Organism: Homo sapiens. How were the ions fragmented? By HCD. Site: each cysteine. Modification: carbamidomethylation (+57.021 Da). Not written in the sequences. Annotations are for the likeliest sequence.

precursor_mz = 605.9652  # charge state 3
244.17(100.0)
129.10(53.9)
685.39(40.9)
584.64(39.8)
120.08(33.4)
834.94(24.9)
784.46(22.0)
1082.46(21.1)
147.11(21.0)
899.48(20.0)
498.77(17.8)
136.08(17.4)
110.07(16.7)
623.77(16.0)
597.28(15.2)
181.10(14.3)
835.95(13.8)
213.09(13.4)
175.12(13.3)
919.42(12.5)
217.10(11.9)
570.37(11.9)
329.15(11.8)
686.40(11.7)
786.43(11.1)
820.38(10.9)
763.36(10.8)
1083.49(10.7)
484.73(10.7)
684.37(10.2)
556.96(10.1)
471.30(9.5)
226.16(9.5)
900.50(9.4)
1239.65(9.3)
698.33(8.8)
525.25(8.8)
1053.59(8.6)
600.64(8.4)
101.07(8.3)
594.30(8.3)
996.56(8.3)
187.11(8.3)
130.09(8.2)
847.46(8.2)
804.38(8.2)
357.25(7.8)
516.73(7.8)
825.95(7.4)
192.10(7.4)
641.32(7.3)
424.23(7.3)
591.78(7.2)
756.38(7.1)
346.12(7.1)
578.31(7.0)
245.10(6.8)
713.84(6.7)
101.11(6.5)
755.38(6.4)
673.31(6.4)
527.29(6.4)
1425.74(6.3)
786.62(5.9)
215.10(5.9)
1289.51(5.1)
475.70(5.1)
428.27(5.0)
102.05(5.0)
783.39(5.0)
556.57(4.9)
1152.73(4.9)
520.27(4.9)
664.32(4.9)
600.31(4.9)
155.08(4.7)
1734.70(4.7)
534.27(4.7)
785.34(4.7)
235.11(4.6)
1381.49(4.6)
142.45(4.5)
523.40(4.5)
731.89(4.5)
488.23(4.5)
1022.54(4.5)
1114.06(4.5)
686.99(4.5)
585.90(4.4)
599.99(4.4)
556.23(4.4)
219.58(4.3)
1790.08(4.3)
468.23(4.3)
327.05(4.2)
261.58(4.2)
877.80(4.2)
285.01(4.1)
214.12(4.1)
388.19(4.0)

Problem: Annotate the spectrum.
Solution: 101.11 -> imm(K) | 102.05 -> imm(E) | 120.08 -> imm(F) | 129.10 -> y1-H2O | 130.09 -> y1-NH3 | 147.11 -> y1 | 181.10 -> b2-CH4SO | 217.10 -> a2 | 226.16 -> y2-H2O | 244.17 -> y2 | 245.10 -> b2 | 329.15 -> DVN internal | 357.25 -> y3 | 471.30 -> y4 | 498.77 -> y9^2 | 516.73 -> b10^2 | 527.29 -> y10^2 | 556.96 -> y16^3 | 570.37 -> y5 | 584.64 -> precursor-CH4SO^3 | 623.77 -> b12^2 | 673.31 -> b13^2 | 684.37 -> y13^2 | 685.39 -> y6 | 784.46 -> y7 | 820.38 -> b8 | 834.94 -> y16^2 | 899.48 -> y8

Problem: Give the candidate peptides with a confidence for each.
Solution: M(ox)PGFKGEGPDVDVNLPK
Certainty: fairly confident
Next best: -